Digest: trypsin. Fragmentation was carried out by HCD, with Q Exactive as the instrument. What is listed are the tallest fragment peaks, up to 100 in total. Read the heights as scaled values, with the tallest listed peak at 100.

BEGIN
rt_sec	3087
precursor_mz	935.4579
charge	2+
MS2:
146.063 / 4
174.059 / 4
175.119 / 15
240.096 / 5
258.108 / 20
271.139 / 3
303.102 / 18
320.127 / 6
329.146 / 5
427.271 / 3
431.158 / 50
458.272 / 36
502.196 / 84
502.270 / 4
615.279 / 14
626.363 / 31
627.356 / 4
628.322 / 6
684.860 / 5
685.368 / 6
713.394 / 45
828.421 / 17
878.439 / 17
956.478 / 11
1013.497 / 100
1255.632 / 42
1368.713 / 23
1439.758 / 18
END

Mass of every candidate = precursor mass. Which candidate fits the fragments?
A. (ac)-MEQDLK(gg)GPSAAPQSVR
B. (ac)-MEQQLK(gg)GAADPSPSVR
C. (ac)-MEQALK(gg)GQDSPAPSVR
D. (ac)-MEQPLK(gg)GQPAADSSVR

The answer is C, (ac)-MEQALK(gg)GQDSPAPSVR.

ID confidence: 0.99
Explained peaks: 146.063 = a1, 174.059 = b1, 175.119 = y1, 240.096 = internal EQ-H2O, 258.108 = internal EQ, 303.102 = b2, 329.146 = internal EQA, 431.158 = b3, 458.272 = y4, 502.196 = b4, 615.279 = b5, 626.363 = y6, 628.322 = y11^2+, 684.860 = y12^2+, 685.368 = y12^2+ M+1, 713.394 = y7, 828.421 = y8, 956.478 = y9, 1013.497 = y10, 1255.632 = y11, 1368.713 = y12, 1439.758 = y13